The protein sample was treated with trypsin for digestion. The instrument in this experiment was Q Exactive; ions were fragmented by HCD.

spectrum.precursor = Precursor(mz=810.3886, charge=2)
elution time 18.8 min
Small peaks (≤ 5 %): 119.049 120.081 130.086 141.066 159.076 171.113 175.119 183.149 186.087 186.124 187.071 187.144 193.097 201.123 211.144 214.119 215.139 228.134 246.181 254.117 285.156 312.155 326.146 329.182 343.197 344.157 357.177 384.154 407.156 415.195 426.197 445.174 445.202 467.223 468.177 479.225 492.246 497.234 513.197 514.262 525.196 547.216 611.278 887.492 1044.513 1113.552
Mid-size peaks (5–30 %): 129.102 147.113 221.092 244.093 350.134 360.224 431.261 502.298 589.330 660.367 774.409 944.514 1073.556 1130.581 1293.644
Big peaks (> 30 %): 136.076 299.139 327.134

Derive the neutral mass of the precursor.
Mass (neutral) 1618.763 Da, computed as (m/z − 1.00728) × 2.

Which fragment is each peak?
y1-H2O: 129.102
y1-NH3: 130.086
immonium Y: 136.076
int(SA-H2O): 141.066
y1: 147.113
int(SA): 159.076
int(GL): 171.113
int(AN): 186.087
int(NV-CO): 186.124
int(AD): 187.071
int(LS): 201.123
int(NV): 214.119
int(ADG): 244.093
y2: 246.181
int(ANV): 285.156
a2: 299.139
b2: 327.134
int(GLSA): 329.182
y3-NH3: 343.197
int(SANA): 344.157
int(YAD): 350.134
int(ADGL): 357.177
y3: 360.224
int(YADG): 407.156
y4: 431.261
y5: 502.298
int(YYAD): 513.197
y8: 774.409
y9: 887.492
y10: 944.514
y12-NH3: 1113.552
y12: 1130.581
y13: 1293.644

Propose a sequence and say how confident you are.
YYYADGLSANAANVK
Confidence: secure, 99%

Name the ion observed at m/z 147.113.
That's y1 at m/z 147.113, in other words the last residue (K), charge 1+.

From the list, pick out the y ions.
y1, y2, y3, y4, y5, y8, y9, y10, y12 and y13.

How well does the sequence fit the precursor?
With a calculated m/z of 810.3886, the error comes to -0.1 ppm.

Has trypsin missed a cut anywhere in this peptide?
There are none.